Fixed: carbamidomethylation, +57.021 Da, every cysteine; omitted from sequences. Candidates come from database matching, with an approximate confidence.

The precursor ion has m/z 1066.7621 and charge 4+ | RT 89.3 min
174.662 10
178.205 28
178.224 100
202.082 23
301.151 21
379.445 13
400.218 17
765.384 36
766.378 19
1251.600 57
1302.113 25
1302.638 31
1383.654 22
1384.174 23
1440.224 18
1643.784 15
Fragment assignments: 765.384 [y7+], 1251.600 [y21++], 1302.113 [y22++], 1383.654 [y23++], 202.082 [b2+], 301.151 [b3+], 400.218 [b4+], 1643.784 [b15-H2O+]
Best match: SNVVDDMVQSNPVLYTPGEEPDHCVVIK(+114.04)YVPYVGDSK - 0.60

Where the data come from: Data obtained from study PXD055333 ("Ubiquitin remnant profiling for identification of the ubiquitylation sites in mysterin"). This one is from Homo sapiens. Sample details: strain: HEK293T; material: cells; genotype: mysterin RZ finger mutant (H4509A) overexpression; extract: K-ε-GG ubiquitin remnant peptide enrichment. The peptides result from digestion with trypsin. Data were collected with HCD fragmentation on Orbitrap Fusion Lumos.